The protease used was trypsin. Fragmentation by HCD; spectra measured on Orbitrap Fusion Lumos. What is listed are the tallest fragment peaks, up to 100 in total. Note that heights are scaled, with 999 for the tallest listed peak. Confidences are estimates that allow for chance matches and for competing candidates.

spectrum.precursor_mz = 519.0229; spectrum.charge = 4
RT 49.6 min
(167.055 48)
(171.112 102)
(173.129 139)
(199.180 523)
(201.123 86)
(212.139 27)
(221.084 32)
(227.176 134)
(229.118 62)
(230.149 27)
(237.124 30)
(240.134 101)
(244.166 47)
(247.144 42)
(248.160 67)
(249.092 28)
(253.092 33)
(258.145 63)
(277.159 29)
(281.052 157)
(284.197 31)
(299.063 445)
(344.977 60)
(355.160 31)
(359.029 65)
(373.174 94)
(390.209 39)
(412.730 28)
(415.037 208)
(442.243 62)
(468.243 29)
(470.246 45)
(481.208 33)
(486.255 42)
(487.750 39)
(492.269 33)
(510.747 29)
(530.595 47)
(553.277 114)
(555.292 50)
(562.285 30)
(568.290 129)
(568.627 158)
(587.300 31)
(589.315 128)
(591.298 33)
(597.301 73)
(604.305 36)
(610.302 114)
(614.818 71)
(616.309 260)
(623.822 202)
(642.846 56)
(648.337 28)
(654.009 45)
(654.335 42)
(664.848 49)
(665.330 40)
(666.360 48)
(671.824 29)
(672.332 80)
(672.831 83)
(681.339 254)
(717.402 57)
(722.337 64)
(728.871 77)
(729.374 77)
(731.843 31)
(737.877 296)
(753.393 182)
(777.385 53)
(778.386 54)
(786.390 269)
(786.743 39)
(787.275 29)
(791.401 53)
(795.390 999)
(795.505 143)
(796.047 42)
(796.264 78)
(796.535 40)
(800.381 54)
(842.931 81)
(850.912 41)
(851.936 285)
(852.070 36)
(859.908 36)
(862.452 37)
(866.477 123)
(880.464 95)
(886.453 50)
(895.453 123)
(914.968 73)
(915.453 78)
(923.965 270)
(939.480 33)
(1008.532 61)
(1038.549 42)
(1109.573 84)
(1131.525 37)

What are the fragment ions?
248.160: y2; 442.243: y4; 589.315: y5; 717.402: y6; 880.464: y7; 1008.532: y8; 1109.573: y9; 555.292: y9^2; 623.822: y10^2; 681.339: y11^2; 737.877: y12^2; 795.390: y13^2; 530.595: y13^3; 851.936: y14^2; 568.290: y14^3; 895.453: y15^2; 923.965: y16^2; 616.309: y16^3; 654.009: y17^3; 227.176: b2; 284.197: b3; 597.301: b11^2; 230.149: y2-H2O; 862.452: y7-H2O; 614.818: y10-H2O^2; 672.332: y11-H2O^2; 672.831: y11-NH3^2; 728.871: y12-H2O^2; 729.374: y12-NH3^2; 786.390: y13-H2O^2; 842.931: y14-H2O^2; 886.453: y15-H2O^2; 914.968: y16-H2O^2; 915.453: y16-NH3^2; 199.180: a2; 171.112: internal LG; 173.129: internal SI-CO; 201.123: internal SI; 229.118: internal ID; 240.134: internal LGS-H2O; 253.092: internal DH; 258.145: internal LGS; 373.174: internal GSID; 481.208: internal DIDH; 568.627: y14^3 M+1

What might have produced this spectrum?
{"LLGSIDIDHTQYKFGHTK": 0.99}

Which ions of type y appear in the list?
y2, y4, y5, y6, y7, y8, y9, y10, y11, y12, y13, y14, y15, y16 and y17.